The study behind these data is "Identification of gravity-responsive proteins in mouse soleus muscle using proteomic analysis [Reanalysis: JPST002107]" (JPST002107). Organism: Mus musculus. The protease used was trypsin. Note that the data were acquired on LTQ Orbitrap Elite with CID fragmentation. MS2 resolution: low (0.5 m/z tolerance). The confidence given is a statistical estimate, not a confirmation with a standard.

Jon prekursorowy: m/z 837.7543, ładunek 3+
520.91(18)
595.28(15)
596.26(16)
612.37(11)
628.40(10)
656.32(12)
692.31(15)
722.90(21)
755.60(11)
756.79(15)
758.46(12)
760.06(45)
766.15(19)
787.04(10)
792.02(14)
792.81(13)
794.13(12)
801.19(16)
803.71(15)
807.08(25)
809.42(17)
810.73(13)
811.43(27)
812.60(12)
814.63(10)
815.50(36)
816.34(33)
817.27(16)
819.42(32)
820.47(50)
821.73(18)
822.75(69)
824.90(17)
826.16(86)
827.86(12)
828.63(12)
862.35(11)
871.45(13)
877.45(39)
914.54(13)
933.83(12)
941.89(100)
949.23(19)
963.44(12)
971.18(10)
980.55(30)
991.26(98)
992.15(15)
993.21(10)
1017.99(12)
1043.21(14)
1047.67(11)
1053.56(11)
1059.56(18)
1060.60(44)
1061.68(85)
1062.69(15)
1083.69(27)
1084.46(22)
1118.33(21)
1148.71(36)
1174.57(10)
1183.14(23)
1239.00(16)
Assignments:
* 820.47 = y13^2+
* 877.45 = y14^2+
* 941.89 = y15^2+
* 991.26 = y16^2+
* 1148.71 = y18^2+
* 814.63 = b13^2+
* 980.55 = b16^2+
* 1183.14 = b19^2+
Peptide: TNEK(+58.01)VELQELNDRFANYIEK (moderate, 75%)